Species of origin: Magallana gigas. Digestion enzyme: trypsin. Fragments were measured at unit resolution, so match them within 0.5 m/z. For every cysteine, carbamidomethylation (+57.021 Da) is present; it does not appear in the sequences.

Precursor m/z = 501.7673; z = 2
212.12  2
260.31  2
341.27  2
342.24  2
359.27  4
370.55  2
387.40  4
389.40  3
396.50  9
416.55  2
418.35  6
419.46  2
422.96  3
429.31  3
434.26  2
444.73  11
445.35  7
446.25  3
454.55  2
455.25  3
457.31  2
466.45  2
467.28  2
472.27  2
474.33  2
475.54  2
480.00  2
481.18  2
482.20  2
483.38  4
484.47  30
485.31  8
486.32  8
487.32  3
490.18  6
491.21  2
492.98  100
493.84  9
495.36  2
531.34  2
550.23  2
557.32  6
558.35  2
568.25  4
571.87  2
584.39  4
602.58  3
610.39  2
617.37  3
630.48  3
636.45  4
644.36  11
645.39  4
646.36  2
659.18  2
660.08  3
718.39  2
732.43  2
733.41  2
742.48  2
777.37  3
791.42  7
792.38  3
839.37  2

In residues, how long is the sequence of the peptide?
Residue count: 9.

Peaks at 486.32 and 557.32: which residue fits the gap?
gap=71.00; residue=alanine (A); residue mass=71.04

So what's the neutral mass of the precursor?
Mass (neutral) 1001.520 Da, computed as (m/z − 1.00728) × 2.

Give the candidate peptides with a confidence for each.
NPFSAPLEK [0.99]

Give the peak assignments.
359.27: b3, 396.50: y7 2+, 444.73: y8 2+, 446.25: b4, 486.32: y4, 487.32: y4 isotope, 492.98: precursor-H2O 2+, 557.32: y5, 558.35: y5 isotope, 644.36: y6, 645.39: y6 isotope, 791.42: y7, 792.38: y7 isotope

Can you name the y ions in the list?
y4, y5, y6, y7 and y8.

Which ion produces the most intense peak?
m/z 492.98 represents precursor-H2O 2+, namely the whole peptide after loss of water.